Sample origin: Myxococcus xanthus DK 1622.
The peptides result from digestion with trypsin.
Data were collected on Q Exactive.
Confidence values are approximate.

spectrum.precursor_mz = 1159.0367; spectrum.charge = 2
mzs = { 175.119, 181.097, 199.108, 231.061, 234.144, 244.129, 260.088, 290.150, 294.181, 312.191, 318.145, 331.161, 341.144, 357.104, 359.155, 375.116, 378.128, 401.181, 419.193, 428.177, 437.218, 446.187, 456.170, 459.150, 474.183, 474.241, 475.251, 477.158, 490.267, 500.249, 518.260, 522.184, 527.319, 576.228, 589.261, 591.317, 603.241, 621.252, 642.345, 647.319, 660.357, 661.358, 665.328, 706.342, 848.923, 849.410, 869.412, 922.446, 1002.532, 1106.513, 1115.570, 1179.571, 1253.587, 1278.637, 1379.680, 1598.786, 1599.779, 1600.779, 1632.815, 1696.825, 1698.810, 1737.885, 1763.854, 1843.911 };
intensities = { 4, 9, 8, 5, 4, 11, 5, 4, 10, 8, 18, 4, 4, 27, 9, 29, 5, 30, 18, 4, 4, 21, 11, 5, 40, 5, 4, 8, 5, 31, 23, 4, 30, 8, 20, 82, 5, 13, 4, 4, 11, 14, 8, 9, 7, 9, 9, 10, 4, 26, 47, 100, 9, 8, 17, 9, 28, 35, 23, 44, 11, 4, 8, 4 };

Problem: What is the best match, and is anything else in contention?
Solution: DDSGVFPGYTVPNVYDPM(ox)ISK
How sure: 0.99

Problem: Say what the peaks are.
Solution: 234.144 -> y2+, 591.317 -> y5+, 706.342 -> y6+, 869.412 -> y7+, 1179.571 -> y10+, 1278.637 -> y11+, 1379.680 -> y12+, 1599.779 -> y14+, 1696.825 -> y15+, 848.923 -> y15++, 1843.911 -> y16+, 922.446 -> y16++, 231.061 -> b2+, 375.116 -> b4+, 474.183 -> b5+, 621.252 -> b6+, 527.319 -> y5-CH4SO+, 642.345 -> y6-CH4SO+, 1115.570 -> y10-CH4SO+, 357.104 -> b4-H2O+, 456.170 -> b5-H2O+, 603.241 -> b6-H2O+, 446.187 -> a5+, 244.129 -> int SGV, 260.088 -> int DSG, 318.145 -> int PGY, 359.155 -> int DSGV, 419.193 -> int PGYT, 518.260 -> int PGYTV, 589.261 -> int PNVYD, 1600.779 -> y14+ iso1

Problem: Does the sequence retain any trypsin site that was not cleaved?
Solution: No site was missed.

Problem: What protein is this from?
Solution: Propionyl-CoA carboxylase, alpha subunit (pccA, Q1DDA2), residues 369 to 389.